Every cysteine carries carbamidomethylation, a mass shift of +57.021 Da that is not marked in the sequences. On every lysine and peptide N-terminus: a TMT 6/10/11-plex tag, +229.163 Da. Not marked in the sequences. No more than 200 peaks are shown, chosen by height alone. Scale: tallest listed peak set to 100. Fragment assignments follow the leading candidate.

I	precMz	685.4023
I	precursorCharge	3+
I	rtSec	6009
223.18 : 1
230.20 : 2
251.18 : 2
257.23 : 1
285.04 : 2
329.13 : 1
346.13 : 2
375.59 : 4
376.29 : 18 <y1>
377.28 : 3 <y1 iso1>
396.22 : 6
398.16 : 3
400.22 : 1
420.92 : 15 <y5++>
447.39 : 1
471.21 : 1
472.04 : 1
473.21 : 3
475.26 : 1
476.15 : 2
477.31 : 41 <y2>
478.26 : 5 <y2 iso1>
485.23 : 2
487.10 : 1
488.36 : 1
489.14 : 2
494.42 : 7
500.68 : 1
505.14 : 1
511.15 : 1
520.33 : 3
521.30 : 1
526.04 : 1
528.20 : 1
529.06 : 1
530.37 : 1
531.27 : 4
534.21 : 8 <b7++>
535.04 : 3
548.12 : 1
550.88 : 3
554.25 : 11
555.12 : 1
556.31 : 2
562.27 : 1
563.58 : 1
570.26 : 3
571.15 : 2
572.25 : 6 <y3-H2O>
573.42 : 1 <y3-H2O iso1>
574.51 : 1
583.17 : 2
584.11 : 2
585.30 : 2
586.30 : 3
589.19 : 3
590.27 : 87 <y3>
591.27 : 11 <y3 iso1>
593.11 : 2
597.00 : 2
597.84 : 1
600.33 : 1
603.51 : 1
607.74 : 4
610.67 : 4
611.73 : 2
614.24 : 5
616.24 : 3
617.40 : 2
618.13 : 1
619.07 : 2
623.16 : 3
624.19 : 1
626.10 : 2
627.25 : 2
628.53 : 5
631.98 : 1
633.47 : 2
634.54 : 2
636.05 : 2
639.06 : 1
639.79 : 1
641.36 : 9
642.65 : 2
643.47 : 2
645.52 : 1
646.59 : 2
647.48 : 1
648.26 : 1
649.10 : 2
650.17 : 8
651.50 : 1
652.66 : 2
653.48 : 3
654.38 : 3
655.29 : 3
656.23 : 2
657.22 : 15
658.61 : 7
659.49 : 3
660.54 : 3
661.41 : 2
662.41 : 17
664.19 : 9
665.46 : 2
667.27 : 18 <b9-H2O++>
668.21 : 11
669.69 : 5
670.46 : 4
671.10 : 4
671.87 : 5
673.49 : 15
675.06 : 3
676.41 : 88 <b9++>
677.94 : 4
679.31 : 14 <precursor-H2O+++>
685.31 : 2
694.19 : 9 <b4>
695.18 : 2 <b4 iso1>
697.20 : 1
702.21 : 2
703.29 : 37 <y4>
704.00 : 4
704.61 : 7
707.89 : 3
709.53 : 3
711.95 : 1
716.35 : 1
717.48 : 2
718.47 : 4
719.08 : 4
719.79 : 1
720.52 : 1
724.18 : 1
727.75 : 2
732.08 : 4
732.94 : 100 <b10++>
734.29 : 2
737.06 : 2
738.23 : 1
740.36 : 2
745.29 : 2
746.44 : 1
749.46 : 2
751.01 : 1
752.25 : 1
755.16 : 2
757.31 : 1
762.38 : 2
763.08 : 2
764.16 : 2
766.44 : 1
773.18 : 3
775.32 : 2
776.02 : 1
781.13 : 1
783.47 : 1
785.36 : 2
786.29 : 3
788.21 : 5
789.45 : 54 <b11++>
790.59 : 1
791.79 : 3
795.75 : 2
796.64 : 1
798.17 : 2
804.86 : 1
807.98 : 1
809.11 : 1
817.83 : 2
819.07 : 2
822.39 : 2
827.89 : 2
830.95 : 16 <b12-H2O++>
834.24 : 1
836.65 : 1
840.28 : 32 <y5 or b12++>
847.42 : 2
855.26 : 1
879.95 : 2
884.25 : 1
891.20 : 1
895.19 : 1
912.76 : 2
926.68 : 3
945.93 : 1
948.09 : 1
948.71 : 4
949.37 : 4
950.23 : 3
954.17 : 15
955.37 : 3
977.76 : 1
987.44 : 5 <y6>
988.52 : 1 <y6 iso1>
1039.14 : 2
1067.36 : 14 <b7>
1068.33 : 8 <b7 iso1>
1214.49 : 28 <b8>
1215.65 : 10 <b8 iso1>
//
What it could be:
1. GLMYPYIFHILTK [secure, 99%]
Cleavages seen: 7 of 12
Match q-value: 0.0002
Protein: Constitutive coactivator of PPAR-gamma-like protein 1 (FAM120A, Q6A0A9)
Species: Mus musculus
Observed mass: 2053.185 Da
Stretches of unproven order: G1-Y4, P5-I7

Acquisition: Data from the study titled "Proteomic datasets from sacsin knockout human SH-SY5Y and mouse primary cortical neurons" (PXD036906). Derived from Mus musculus. Protein digestion was performed with trypsin. Fragmentation was carried out by CID. Fragments were measured at unit resolution, so match them within 0.5 m/z.